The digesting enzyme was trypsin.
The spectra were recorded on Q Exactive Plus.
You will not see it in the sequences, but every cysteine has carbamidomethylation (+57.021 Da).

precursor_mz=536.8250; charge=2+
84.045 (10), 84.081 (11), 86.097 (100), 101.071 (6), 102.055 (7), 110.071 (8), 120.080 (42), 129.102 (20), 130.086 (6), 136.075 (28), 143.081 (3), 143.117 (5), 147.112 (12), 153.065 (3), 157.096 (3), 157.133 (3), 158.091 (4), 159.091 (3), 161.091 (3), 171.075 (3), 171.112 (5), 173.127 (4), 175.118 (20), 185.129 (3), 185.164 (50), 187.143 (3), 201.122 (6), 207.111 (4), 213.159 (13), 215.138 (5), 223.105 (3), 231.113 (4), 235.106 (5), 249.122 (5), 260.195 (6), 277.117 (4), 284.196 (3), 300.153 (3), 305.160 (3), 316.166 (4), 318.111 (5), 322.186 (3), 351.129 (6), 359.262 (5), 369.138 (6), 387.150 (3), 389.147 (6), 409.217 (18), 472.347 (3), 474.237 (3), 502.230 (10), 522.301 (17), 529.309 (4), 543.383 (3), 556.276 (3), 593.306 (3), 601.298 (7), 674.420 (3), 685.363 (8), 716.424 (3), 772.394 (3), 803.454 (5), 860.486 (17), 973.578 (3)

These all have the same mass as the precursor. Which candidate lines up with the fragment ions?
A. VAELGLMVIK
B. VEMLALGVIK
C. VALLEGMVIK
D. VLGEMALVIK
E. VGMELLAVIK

D
Count of matched b and y ions: 6 for A, 4 for B, 6 for C, 10 for D and 6 for E.

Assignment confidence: very strong
Fragment assignments: 84.045 -> imm. E-H2O | 84.081 -> imm. K-NH3 | 86.097 -> imm. L/I | 102.055 -> imm. E | 129.102 -> y1-H2O | 130.086 -> y1-NH3 | 143.117 -> internal LG-CO | 147.112 -> y1 | 157.133 -> internal AL-CO | 171.112 -> internal LG | 185.129 -> internal AL | 185.164 -> a2 | 213.159 -> b2 | 260.195 -> y2 | 284.196 -> internal ALV | 300.153 -> internal LGE | 316.166 -> internal MAL | 318.111 -> internal GEM | 359.262 -> y3 | 389.147 -> internal GEMA | 472.347 -> y4 | 543.383 -> y5 | 601.298 -> b6 | 674.420 -> y6 | 860.486 -> y8 | 973.578 -> y9